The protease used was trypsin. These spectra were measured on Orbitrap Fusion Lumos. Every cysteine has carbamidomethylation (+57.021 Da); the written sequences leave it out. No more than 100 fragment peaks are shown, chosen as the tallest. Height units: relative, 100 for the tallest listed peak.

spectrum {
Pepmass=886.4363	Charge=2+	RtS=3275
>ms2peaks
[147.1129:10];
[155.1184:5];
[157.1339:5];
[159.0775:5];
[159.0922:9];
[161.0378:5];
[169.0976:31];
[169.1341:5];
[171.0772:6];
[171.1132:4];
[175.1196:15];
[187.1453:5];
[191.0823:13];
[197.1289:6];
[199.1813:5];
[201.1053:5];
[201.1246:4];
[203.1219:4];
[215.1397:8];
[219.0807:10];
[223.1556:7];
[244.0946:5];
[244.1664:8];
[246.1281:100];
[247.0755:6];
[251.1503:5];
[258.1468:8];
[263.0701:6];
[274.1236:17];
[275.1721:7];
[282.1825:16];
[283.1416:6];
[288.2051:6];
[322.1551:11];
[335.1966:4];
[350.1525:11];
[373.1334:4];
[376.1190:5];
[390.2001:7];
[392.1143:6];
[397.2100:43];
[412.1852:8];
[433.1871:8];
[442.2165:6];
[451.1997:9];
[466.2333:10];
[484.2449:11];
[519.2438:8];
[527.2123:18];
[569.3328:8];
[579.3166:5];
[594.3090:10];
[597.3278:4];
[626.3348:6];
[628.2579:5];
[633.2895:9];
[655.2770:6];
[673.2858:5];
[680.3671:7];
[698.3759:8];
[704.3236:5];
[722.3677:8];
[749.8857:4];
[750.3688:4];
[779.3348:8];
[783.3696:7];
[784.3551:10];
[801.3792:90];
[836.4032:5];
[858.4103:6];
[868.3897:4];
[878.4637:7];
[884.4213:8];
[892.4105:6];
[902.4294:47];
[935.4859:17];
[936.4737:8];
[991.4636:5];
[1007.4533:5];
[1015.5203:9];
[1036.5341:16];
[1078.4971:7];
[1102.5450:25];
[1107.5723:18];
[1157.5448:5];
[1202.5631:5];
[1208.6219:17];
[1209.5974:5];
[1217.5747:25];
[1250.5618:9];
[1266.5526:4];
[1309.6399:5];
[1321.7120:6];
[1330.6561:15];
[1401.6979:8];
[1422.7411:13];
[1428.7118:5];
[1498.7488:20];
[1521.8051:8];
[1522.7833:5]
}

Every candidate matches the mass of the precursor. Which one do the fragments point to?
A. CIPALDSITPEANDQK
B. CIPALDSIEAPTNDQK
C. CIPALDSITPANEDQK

C. Compare the matched b and y ions: 15 for A, 13 for B and 17 for C.

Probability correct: 99%
Interpreted peaks: 147.1129 y1, 169.0976 int. PA, 187.1453 int. IT-CO, 197.1289 int. IT-H2O, 201.1246 int. SI, 215.1397 int. IT, 244.0946 int. NE, 246.1281 a2, 258.1468 y2-NH3, 274.1236 b2, 275.1721 y2, 282.1825 int. IPA, 283.1416 int. PAN, 390.2001 y3, 397.2100 int. PALD, 412.1852 int. PANE, 442.2165 b4, 484.2449 int. PALDS, 519.2438 y4, 527.2123 int. PANED, 597.3278 int. PALDSI, 633.2895 y5, 655.2770 int. PANEDQ, 704.3236 y6, 749.8857 y14 2+, 783.3696 y7-H2O, 784.3551 y7-NH3, 801.3792 y7, 884.4213 y8-H2O, 902.4294 y8, 1015.5203 y9, 1102.5450 y10, 1217.5747 y11, 1330.6561 y12, 1401.6979 y13, 1498.7488 y14